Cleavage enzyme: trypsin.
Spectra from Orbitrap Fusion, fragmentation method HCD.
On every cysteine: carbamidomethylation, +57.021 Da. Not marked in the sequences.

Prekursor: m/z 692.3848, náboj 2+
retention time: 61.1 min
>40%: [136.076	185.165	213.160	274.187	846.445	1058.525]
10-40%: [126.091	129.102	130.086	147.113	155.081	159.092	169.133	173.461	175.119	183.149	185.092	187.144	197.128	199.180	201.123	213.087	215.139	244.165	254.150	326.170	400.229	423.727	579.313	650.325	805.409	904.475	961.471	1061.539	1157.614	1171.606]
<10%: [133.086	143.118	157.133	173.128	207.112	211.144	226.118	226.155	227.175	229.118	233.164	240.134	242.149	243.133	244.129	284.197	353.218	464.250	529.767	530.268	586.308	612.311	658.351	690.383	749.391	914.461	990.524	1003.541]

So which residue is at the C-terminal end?
The residue is arginine (R).

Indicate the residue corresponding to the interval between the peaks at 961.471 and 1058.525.
Here the gap is 97.054, a match for proline (P) with its residue mass of 97.053.

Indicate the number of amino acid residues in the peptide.
Residues: 12.

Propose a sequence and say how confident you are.
VILPDPVFNDVR, probability 99%

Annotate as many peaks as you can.
175.119  y1
274.187  y2
650.325  y5
749.391  y6
846.445  y7
423.727  y7^2
961.471  y8
1058.525  y9
529.767  y9^2
1171.606  y10
586.308  y10^2
213.160  b2
185.165  a2
169.133  internal PV-CO
183.149  internal LP-CO
185.092  internal PD-CO
197.128  internal PV
211.144  internal LP
213.087  internal PD
326.170  internal LPD
530.268  y9^2 iso1
Probably mixed in: IIPGVVDGEFLPK, charge 2, m/z 692.40; its peaks: y1 147.113, b2 227.175, y2 244.165, y6 690.383, y7 805.409, y8 904.475, y9 1003.541, y11 1157.614